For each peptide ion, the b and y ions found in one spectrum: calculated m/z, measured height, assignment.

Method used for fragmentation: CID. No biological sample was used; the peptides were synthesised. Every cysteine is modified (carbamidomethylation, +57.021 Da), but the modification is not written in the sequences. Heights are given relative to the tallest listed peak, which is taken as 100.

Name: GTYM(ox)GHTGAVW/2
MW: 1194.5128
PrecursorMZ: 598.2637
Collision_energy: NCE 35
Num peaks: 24
205.10 30 y1
304.17 12 y2
322.14 1 b3
332.13 1 b6 2+
375.20 1 y3
382.66 1 b7 2+
411.17 1 b8 2+
432.22 1 y4
437.70 1 y8 2+
446.68 1 b9 2+
469.18 3 b4
496.22 18 b10 2+
519.23 18 y9 2+
533.27 4 y5
569.75 2 y10 2+
663.26 4 b6
670.33 1 y6
727.35 8 y7
764.30 2 b7
821.32 2 b8
874.39 6 y8
892.36 17 b9
991.43 100 b10
1037.45 2 y9

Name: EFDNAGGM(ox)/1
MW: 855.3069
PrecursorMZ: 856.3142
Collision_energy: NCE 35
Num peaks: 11
277.12 1 b2
280.10 25 y3
351.13 58 y4
392.15 2 b3
465.18 39 y5
506.19 13 b4
577.23 100 b5
580.20 63 y6
634.25 38 b6
691.27 69 b7
727.27 6 y7

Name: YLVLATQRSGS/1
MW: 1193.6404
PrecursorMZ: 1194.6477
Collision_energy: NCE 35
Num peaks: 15
376.22 7 b3
406.20 5 y4
489.31 5 b4
534.26 7 y5
560.34 12 b5
635.31 11 y6
661.39 8 b6
706.35 13 y7
789.45 7 b7
819.43 10 y8
918.50 18 y9
945.55 100 b8
1031.58 7 y10
1032.58 28 b9
1089.61 58 b10

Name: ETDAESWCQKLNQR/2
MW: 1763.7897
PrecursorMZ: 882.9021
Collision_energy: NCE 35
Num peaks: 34
303.18 5 y2
346.12 2 b3
417.16 30 b4
417.22 30 y3
473.75 2 y7 2+
530.30 37 y4
546.20 4 b5
566.79 6 y8 2+
610.30 45 y9 2+
618.25 3 b10 2+
633.24 2 b6
658.40 27 y5
674.80 13 b11 2+
674.82 13 y10 2+
710.34 100 y11 2+
731.82 1 b12 2+
767.86 29 y12 2+
786.46 26 y6
795.85 1 b13 2+
818.38 31 y13 2+
819.32 9 b7
946.49 55 y7
979.35 2 b8
1107.40 3 b9
1132.57 32 y8
1219.60 55 y9
1235.50 4 b10
1348.58 21 b11
1348.64 21 y10
1419.68 2 y11
1462.63 5 b12
1534.71 2 y12
1590.69 3 b13
1635.75 1 y13

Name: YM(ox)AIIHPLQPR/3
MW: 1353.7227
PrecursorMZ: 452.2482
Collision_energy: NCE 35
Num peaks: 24
175.12 3 y1
257.16 1 y4 2+
272.17 5 y2
305.69 32 y5 2+
311.11 12 b2
373.19 14 b6 2+
374.22 13 y6 2+
382.14 5 b3
400.23 7 y3
421.72 2 b7 2+
430.76 43 y7 2+
478.26 1 b8 2+
487.30 14 y8 2+
495.23 3 b4
513.31 8 y4
522.82 100 y9 2+
542.29 3 b9 2+
590.81 1 b10 2+
596.34 37 y10 2+
608.31 4 b5
610.37 27 y5
745.37 9 b6
747.43 3 y6
860.51 1 y7

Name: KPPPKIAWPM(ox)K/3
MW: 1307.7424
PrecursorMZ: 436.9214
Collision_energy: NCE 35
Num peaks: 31
147.11 1 y1
162.11 1 b3 2+
196.10 1 y3 2+
226.15 6 b2
274.68 1 b5 2+
289.14 1 y4 2+
294.15 1 y2
323.21 5 b3
324.66 1 y5 2+
331.22 3 b6 2+
366.74 3 b7 2+
381.20 7 y6 2+
391.20 11 y3
420.26 3 b4
445.25 1 y7 2+
459.78 3 b8 2+
493.78 6 y8 2+
508.31 1 b9 2+
542.30 38 y9 2+
548.36 10 b5
577.28 11 y4
581.83 10 b10 2+
590.83 100 y10 2+
648.32 13 y5
661.44 1 b6
732.48 1 b7
761.40 3 y6
889.50 1 y7
918.56 1 b8
986.55 2 y8
1083.60 1 y9

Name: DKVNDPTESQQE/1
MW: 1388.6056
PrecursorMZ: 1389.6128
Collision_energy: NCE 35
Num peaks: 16
457.24 1 b4
491.21 4 y4
572.27 4 b5
620.25 2 y5
669.32 1 b6
721.30 1 y6
770.37 4 b7
818.35 100 y7
899.41 21 b8
933.38 5 y8
986.44 8 b9
1047.42 4 y9
1114.50 15 b10
1146.49 3 y10
1242.56 24 b11
1274.59 27 y11

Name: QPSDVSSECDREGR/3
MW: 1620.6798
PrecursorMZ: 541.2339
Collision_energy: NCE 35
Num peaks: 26
175.12 1 y1
181.10 2 y3 2+
226.12 3 b2
232.14 6 y2
259.15 11 y4 2+
313.15 1 b3
316.66 14 y5 2+
361.18 5 y3
396.67 27 y6 2+
428.18 2 b4
461.20 16 y7 2+
504.71 36 y8 2+
517.28 6 y4
527.25 5 b5
548.23 100 y9 2+
597.76 50 y10 2+
614.28 2 b6
631.26 1 b11 2+
632.31 2 y5
655.28 14 y11 2+
695.78 1 b12 2+
698.79 32 y12 2+
701.31 1 b7
792.34 1 y6
830.35 1 b8
921.38 1 y7

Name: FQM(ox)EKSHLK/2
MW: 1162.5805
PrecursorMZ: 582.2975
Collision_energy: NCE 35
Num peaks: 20
260.20 15 y2
276.13 53 b2
371.22 3 y6 2+
384.17 1 b6 2+
397.26 12 y3
423.17 17 b3
444.73 30 y7 2+
452.70 25 b7 2+
484.29 31 y4
508.76 17 y8 2+
509.24 61 b8 2+
552.21 45 b4
612.38 26 y5
680.31 12 b5
741.43 35 y6
767.34 8 b6
888.46 100 y7
904.40 38 b7
1016.52 8 y8
1017.48 55 b8

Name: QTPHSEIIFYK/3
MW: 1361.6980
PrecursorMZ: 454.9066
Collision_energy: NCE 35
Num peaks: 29
147.11 9 y1
229.13 7 y3 2+
230.11 8 b2
232.62 2 b4 2+
276.13 2 b5 2+
285.67 37 y4 2+
310.18 17 y2
327.17 1 b3
340.65 5 b6 2+
342.21 18 y5 2+
397.20 7 b7 2+
406.73 64 y6 2+
457.24 15 y3
464.23 4 b4
518.78 30 y8 2+
527.27 4 b9 2+
551.26 2 b5
567.30 66 y9 2+
570.33 100 y4
608.80 13 b10 2+
617.83 7 y10 2+
680.30 3 b6
683.41 53 y5
793.38 1 b7
812.46 12 y6
899.49 15 y7
906.47 1 b8
1036.55 2 y8
1053.54 1 b9

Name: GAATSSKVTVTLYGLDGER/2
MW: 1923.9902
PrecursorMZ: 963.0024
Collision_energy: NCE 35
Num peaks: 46
301.15 1 b4
304.16 1 y2
361.18 22 y3
388.18 2 b5
402.22 1 b9 2+
475.21 5 b6
476.21 7 y4
502.27 1 b11 2+
512.26 1 y9 2+
558.82 1 b12 2+
589.29 4 y5
603.31 10 b7
612.32 2 y11 2+
646.32 28 y6
661.85 2 y12 2+
702.38 40 b8
725.40 2 b15 2+
725.90 7 y13 2+
769.41 6 y14 2+
803.43 13 b9
809.38 40 y7
811.43 4 b17 2+
812.93 6 y15 2+
863.45 15 y16 2+
875.95 7 b18 2+
898.97 16 y17 2+
902.49 31 b10
922.46 37 y8
934.49 8 y18 2+
1003.54 6 b11
1023.51 77 y9
1116.63 15 b12
1122.58 29 y10
1223.63 100 y11
1279.69 12 b13
1322.70 66 y12
1336.71 3 b14
1449.79 5 b15
1450.79 13 y13
1537.82 7 y14
1564.82 29 b16
1621.84 1 b17
1624.85 7 y15
1725.90 1 y16
1750.89 6 b18
1796.94 1 y17

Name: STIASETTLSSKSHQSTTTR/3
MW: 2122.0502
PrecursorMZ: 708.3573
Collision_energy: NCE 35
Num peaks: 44
276.17 1 y2
302.17 3 b3
347.18 1 y6 2+
373.21 3 b4
377.21 1 y3
415.71 2 y7 2+
459.23 2 y8 2+
460.24 2 b5
478.26 2 y4
523.27 2 y9 2+
565.29 6 y5
566.79 6 y10 2+
589.28 1 b6
610.30 15 y11 2+
647.33 3 b13 2+
666.85 11 y12 2+
690.33 20 b7
693.35 8 y6
715.86 1 b14 2+
717.37 5 y13 2+
767.89 28 y14 2+
779.89 5 b15 2+
791.38 1 b8
823.41 5 b16 2+
830.41 2 y7
832.42 22 y15 2+
875.93 78 y16 2+
904.46 1 b9
911.45 100 y17 2+
917.44 4 y8
924.45 1 b18 2+
967.99 40 y18 2+
974.98 1 b19 2+
991.49 1 b10
1018.52 1 y19 2+
1045.54 1 y9
1078.53 1 b11
1132.57 1 y10
1206.62 1 b12
1219.60 1 y11
1293.65 1 b13
1332.69 1 y12
1430.71 1 b14
1433.73 1 y13

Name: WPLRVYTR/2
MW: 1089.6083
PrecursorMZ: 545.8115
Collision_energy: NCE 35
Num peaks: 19
175.12 49 y1
276.17 15 y2
277.17 2 b4 2+
284.14 10 b2
347.70 26 y5 2+
397.22 20 b3
404.25 23 y6 2+
408.23 8 b6 2+
439.23 31 y3
452.77 100 y7 2+
458.76 20 b7 2+
538.30 83 y4
553.32 42 b4
652.39 17 b5
694.40 15 y5
807.48 8 y6
815.46 28 b6
904.54 9 y7
916.50 67 b7

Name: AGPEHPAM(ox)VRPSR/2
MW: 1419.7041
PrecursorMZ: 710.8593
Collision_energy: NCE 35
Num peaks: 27
262.15 1 y2
295.14 1 b6 2+
355.16 2 b4
359.20 20 y3
381.21 1 y6 2+
404.18 1 b8 2+
416.73 1 y7 2+
453.71 1 b9 2+
465.25 7 y8 2+
492.22 43 b5
515.30 7 y4
533.78 100 y9 2+
589.27 4 b6
598.30 1 y10 2+
614.37 9 y5
646.83 13 y11 2+
660.31 5 b7
675.34 3 y12 2+
761.41 2 y6
807.35 2 b8
832.45 2 y7
906.41 4 b9
929.50 20 y8
1062.51 14 b10
1066.56 1 y9
1195.60 1 y10
1246.60 3 b12